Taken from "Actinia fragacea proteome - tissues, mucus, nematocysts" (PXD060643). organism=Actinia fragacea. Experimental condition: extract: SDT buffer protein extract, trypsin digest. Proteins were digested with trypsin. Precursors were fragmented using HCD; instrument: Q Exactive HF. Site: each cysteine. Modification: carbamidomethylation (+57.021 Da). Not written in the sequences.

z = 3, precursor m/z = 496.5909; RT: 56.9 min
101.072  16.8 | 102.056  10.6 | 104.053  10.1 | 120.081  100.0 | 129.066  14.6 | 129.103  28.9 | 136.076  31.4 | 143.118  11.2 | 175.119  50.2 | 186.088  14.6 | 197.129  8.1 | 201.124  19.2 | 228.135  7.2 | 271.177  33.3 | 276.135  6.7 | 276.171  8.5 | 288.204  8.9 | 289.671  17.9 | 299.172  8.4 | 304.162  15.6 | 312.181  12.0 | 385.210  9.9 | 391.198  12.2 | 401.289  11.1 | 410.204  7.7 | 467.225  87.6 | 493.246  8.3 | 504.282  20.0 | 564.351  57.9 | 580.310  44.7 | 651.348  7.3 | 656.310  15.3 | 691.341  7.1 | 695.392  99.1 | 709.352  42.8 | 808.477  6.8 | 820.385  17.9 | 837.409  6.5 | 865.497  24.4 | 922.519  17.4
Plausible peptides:
1. FKDIFQEIYER | 99%
Elemental formula: C70H102N16O20; Theoretical neutral mass: 1486.7456 Da; Precursor mass error: +3.5 ppm; Matched intensity: 53%; Bond coverage: 9 of 10; Residues the ladder does not order: F1-K2
Fragment annotation:
101.072  16.8 "imm Q" | 102.056  10.6 "imm E" | 104.053  10.1 "?" | 120.081  100.0 "imm F" | 129.066  14.6 "?" | 129.103  28.9 "?" | 136.076  31.4 "imm Y" | 143.118  11.2 "?" | 175.119  50.2 "y(1)" | 186.088  14.6 "?" | 197.129  8.1 "?" | 201.124  19.2 "?" | 228.135  7.2 "?" | 271.177  33.3 "?" | 276.135  6.7 "int(FQ)" | 276.171  8.5 "b(2)" | 288.204  8.9 "?" | 289.671  17.9 "?" | 299.172  8.4 "?" | 304.162  15.6 "y(2)" | 312.181  12.0 "?" | 385.210  9.9 "?" | 391.198  12.2 "b(3)" | 401.289  11.1 "?" | 410.204  7.7 "y(6)-H2O++" | 467.225  87.6 "y(3)" | 493.246  8.3 "?" | 504.282  20.0 "b(4)" | 564.351  57.9 "?" | 580.310  44.7 "y(4)" | 651.348  7.3 "b(5)" | 656.310  15.3 "?" | 691.341  7.1 "y(5)-H2O" | 695.392  99.1 "?" | 709.352  42.8 "y(5)" | 808.477  6.8 "?" | 820.385  17.9 "y(6)-NH3" | 837.409  6.5 "y(6)" | 865.497  24.4 "?" | 922.519  17.4 "?"